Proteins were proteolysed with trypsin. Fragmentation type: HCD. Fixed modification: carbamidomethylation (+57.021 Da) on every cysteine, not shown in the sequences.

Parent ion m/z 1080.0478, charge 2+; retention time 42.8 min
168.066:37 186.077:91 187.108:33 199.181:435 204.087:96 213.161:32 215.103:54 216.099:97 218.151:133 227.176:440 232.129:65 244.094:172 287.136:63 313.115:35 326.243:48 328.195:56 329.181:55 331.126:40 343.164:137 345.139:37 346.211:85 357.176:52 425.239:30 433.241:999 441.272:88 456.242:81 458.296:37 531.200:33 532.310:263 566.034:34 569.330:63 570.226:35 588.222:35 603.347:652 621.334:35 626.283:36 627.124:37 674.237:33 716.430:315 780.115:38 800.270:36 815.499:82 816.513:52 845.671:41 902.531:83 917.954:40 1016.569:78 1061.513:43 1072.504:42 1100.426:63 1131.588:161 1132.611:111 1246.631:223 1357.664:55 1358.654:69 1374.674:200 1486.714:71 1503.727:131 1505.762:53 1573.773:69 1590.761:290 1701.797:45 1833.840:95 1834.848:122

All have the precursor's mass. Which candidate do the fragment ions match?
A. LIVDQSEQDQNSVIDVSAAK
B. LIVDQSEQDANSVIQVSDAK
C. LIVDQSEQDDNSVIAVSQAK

Answer: C
The counts of b and y ions that match are 11 for A, 11 for B and 18 for C.

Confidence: near certain
Peak assignments:
| m/z | ion |
|---|---|
| 187.108 | int(SV) |
| 199.181 | a2 |
| 213.161 | int(IV) |
| 215.103 | int(VD) |
| 216.099 | int(QS) |
| 218.151 | y2 |
| 227.176 | b2 |
| 244.094 | int(DQ) |
| 287.136 | int(SQA) |
| 313.115 | int(DQS-H2O) |
| 326.243 | b3 |
| 329.181 | y3-NH3 |
| 331.126 | int(DQS) |
| 343.164 | int(VDQ) |
| 345.139 | int(QSE) |
| 346.211 | y3 |
| 433.241 | y4 |
| 441.272 | b4 |
| 456.242 | int(IVDQ) |
| 532.310 | y5 |
| 569.330 | b5 |
| 603.347 | y6 |
| 716.430 | y7 |
| 815.499 | y8 |
| 902.531 | y9 |
| 1016.569 | y10 |
| 1246.631 | y12 |
| 1357.664 | y13-NH3 |
| 1374.674 | y13 |
| 1486.714 | y14-NH3 |
| 1503.727 | y14 |
| 1590.761 | y15 |
| 1701.797 | y16-NH3 |
| 1833.840 | y17 |
| 1834.848 | y17 13C |